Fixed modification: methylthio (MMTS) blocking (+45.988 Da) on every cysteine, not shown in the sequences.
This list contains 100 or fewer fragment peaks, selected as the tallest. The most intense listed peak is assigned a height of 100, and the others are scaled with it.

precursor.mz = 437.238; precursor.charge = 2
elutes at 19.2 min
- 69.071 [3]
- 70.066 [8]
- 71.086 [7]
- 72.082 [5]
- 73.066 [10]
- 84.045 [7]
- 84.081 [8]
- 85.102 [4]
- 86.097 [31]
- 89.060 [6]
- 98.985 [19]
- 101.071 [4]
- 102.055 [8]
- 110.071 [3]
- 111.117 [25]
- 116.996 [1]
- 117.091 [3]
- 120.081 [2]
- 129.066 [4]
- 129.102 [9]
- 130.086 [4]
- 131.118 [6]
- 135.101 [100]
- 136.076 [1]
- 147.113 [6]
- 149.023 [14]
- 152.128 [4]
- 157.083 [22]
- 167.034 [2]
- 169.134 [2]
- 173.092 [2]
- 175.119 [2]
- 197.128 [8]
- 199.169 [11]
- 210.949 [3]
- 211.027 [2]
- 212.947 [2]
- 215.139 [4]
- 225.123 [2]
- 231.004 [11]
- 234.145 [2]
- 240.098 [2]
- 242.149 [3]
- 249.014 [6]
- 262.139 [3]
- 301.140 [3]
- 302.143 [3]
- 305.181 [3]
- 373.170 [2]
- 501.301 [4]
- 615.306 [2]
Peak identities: {"y1": 147.113, "y2": 262.139, "b2": 242.149, "y1-H2O": 129.102, "y1-NH3": 130.086, "y3-H2O": 373.170, "y5-NH3": 615.306, "b2-NH3": 225.123, "a1": 101.071, "imm. E-H2O": 84.045, "imm. K-NH3": 84.081, "imm. L/I": 86.097, "imm. E": 102.055}
Peptide call: QLQLEDK, possible, 50%; else QIIEQDK, unlikely, 35%
More than one sequence is compatible with the scan.

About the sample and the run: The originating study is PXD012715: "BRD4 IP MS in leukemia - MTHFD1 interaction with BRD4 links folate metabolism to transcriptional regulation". Origin (species): Homo sapiens. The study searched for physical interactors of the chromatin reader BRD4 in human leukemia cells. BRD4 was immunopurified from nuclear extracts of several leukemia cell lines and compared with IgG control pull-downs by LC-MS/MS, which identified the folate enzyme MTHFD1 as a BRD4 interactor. Conditions of this sample: material: nuclear extract of leukemia cells; extract: BRD4 immunopurification, on-bead digest. The proteins had been digested by trypsin. Acquisition: HCD on Q Exactive.